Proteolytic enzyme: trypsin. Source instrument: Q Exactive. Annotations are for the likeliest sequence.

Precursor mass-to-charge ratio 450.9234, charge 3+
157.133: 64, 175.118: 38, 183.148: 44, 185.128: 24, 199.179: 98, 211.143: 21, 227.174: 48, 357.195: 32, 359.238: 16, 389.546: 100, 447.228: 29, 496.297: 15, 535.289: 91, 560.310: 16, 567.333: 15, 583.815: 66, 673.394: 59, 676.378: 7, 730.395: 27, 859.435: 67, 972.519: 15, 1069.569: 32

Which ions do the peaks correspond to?
a2+ = 157.13; y1+ = 175.12; internal-PL-CO = 183.15; b2+ = 185.13; internal-PL = 211.14; y9+++ = 357.20; y3+ = 359.24; y10+++ = 389.55; y4+ = 496.30; y9++ = 535.29; y5+ = 567.33; y10++ = 583.82; y6+ = 730.40; y7+ = 859.44; y8+ = 972.52; y9+ = 1069.57

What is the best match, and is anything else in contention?
IAPPLEYAHIAR - confident, 99%